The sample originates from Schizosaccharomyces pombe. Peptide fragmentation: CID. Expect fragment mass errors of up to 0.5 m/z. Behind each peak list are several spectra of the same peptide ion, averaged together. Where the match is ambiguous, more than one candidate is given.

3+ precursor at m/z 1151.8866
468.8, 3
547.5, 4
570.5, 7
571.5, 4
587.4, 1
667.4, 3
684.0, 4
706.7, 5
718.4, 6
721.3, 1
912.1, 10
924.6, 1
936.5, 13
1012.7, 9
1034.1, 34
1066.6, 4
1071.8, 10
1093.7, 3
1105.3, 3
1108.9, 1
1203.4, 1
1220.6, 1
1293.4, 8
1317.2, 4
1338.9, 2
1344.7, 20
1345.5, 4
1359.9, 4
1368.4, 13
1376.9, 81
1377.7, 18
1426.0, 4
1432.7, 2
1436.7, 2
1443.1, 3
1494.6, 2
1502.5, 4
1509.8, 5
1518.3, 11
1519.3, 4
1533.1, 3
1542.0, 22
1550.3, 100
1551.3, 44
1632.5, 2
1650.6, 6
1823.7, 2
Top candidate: GPSLPSYPAGGIM(ox)SVSNSNADTNQGVTQHPLANR
Certainty: 90%
Modifications: oxidation on M13
Backbone bonds with an ion: 10 of 33
Protein match: Peroxisomal membrane protein pex13 (pex13, O14136)
Residues the ladder does not order: G1-P2, P5-Y7, P8-V15, S16-N17, S18-D21, T22-N23, Q24-V26, T27-H29, P30-R34
Labelled peaks: 570.5 = y5, 936.5 = y8, 468.8 = y8++, 1220.6 = y11, 718.4 = y13++, 912.1 = y17++, 1012.7 = y19++, 1376.9 = y27++, 1550.3 = y30++, 1034.1 = y30+++, 1071.8 = y31+++, 1650.6 = y32++